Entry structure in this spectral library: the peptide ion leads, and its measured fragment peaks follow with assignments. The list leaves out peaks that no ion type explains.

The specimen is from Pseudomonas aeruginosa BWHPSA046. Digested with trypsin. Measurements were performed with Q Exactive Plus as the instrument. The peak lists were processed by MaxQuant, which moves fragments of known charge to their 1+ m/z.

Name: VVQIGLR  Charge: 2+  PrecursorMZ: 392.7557
BEGIN PEAKS
72.08 , 100 "V immonium";
84.04 , 6 "Q-NH3 immonium";
86.10 , 53 "L/I immonium";
101.07 , 12 "Q immonium";
158.09 , 3 "y1-NH3";
171.15 , 56 "a2";
175.12 , 13 "y1";
199.14 , 15 "b2";
228.13 , 4 "internal VQ";
288.20 , 3 "y2";
327.20 , 6 "b3";
345.22 , 20 "y3";
458.31 , 22 "y4";
569.34 , 11 "y5-NH3";
586.37 , 68 "y5";
685.44 , 10 "y6"
END PEAKS
Assignment confidence: 99%

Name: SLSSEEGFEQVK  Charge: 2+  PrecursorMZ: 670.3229
BEGIN PEAKS
101.07 , 4 "Q immonium";
102.06 , 3 "E immonium";
147.08 , 3 "internal SS-CO";
147.11 , 6 "y1";
157.06 , 3 "internal SS-H2O";
173.13 , 100 "a2";
175.07 , 4 "internal SS";
201.12 , 37 "b2";
217.08 , 3 "internal SE";
246.18 , 4 "y2";
270.14 , 4 "b3-H2O";
288.16 , 6 "b3";
356.23 , 3 "y3-H2O";
357.18 , 3 "b4-H2O";
374.24 , 7 "y3";
650.35 , 3 "y5";
707.37 , 33 "y6";
818.40 , 3 "y7-H2O";
836.41 , 31 "y7";
947.45 , 3 "y8-H2O";
965.46 , 17 "y8";
1052.49 , 25 "y9";
1121.51 , 4 "y10-H2O";
1139.52 , 69 "y10"
END PEAKS
Assignment confidence: 99%